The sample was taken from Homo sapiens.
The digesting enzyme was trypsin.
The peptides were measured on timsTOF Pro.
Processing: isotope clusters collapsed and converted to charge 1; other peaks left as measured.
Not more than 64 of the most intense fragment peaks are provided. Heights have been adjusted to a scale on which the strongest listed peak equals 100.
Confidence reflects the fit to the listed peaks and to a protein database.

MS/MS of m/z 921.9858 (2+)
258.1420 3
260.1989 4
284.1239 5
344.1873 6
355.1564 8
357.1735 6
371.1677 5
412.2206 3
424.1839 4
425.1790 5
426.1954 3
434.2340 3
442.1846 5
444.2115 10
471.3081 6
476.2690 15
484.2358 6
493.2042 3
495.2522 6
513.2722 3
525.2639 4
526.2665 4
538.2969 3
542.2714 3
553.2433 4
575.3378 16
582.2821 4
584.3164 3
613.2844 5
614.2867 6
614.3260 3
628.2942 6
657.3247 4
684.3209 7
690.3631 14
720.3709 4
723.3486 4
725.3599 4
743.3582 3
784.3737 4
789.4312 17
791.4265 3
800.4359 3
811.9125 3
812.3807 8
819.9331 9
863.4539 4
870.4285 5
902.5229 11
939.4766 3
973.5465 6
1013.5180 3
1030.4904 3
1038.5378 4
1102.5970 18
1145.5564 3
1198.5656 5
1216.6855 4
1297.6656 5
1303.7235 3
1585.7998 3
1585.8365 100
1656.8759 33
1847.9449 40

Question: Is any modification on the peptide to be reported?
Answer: No, none to report.

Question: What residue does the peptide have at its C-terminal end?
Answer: Lysine, i.e. K.

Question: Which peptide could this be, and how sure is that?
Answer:
1. VSAPGESIEALVDVSELK (prob. 0.99)

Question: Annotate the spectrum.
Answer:
- b3, 258.1420
- y2, 260.1989
- internal PGE, 284.1239
- b5, 412.2206
- y4, 476.2690
- y5, 575.3378
- internal PGESIE, 613.2844
- b7, 628.2942
- y6, 690.3631
- y7, 789.4312
- y16-H2O 2+, 819.9331
- y17-H2O 2+, 863.4539
- b9, 870.4285
- y8, 902.5229
- y9, 973.5465
- y10, 1102.5970
- y15, 1585.8365
- y16, 1656.8759